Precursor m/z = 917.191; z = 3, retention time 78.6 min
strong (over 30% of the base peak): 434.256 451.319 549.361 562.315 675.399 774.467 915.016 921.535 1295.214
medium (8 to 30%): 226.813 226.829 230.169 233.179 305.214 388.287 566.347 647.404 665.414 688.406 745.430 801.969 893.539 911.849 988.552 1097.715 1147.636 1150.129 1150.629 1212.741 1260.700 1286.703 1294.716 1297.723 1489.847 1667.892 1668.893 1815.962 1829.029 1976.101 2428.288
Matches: {"[TMTpro]-EQIVFPEINYDK[TMTpro]VDK[TMTpro]": "secure, 99%"}
Formula: C108[13C]21H204N22[15N]6O36 | Matched intensity: 74% | Backbone bonds with an ion: 13 of 14 | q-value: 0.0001 | Protein match: Large ribosomal subunit protein uL5 (rplE, Q6MJ25) | Position in protein: 134-148 | Organism: Bdellovibrio bacteriovorus | Stretches of unproven order: P6-E7
Labelled peaks: 774.467 (b4), 675.399 (b3), 921.535 (b5), 562.315 (b2), 451.319 (y1), 434.256 (b1), 549.361 (y4^2), 915.016 (y10^2), 647.404 (a3), 566.347 (y2), 1829.029 (y10), 988.552 (y11^2), 305.214 (whole tag), 665.414 (y3), 1150.629 (b14^2 iso1), 1097.715 (y4), 893.539 (a5), 1147.636 (b7), 801.969 (y8^2), 1489.847 (y7), 745.430 (y7^2), 1976.101 (y11), 1212.741 (y5), 688.406 (y6^2), 1150.129 (b14^2)

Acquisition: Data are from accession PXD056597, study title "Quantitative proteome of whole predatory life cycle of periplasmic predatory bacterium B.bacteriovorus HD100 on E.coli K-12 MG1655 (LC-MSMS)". Organism of origin: Bdellovibrio bacteriovorus HD100. Conditions of this sample: strain: HD100 and K-12 MG1655; material: cell pellet; genotype: wild type; medium: Ca/HEPES buffer. The sample was digested using trypsin. The mass spectrometer used for acquisition was Orbitrap Fusion Lumos.